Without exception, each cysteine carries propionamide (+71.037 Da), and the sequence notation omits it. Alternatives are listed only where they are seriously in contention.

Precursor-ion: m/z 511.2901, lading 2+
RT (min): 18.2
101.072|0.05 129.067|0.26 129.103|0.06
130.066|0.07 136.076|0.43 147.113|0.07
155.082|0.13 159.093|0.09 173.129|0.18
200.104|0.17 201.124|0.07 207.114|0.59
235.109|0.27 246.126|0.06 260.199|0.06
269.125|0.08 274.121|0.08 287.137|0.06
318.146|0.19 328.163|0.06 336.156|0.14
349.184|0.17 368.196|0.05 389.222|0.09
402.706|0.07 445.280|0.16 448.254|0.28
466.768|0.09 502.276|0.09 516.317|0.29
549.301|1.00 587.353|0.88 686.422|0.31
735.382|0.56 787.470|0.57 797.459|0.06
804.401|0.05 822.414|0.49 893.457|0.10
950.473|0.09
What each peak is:
- 101.072: immonium Q
- 129.067: int. AG
- 129.103: y1-H2O
- 136.076: immonium Y
- 147.113: y1
- 173.129: int. TV-CO
- 200.104: int. AAG
- 201.124: int. TV
- 207.114: a2
- 235.109: b2
- 260.199: y2
- 318.146: b3-H2O
- 328.163: int. AAGQ
- 336.156: b3
- 445.280: y4
- 466.768: y9-H2O++
- 516.317: y5
- 587.353: y6
- 686.422: y7
- 787.470: y8
Proposed peptide: AYTVAAGQLK [0.99]
Chemical formula: C46H76N12O14 | Calculated mass: 1020.5604 Da | Protein match: Alanine--tRNA ligase (alaS, A0A1M6ID53) | Protein positions: 868-877 | Precursor neutral mass: 1020.566 Da | Order taken from the database: A1-Y2, G7-Q8

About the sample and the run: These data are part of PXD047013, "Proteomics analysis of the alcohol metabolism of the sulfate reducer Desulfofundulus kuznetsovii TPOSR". The analysed material came from Desulfofundulus sp. TPOSR. Experimental condition: strain: TPOSR (DSM 110707); genome: GCF_011393055.1; material: cells; treatment: lactate (20 mM) as electron donor; time: mid-exponential phase. The proteins had been digested by trypsin. Instrument used: Orbitrap Exploris 480. Fragmentation used: HCD.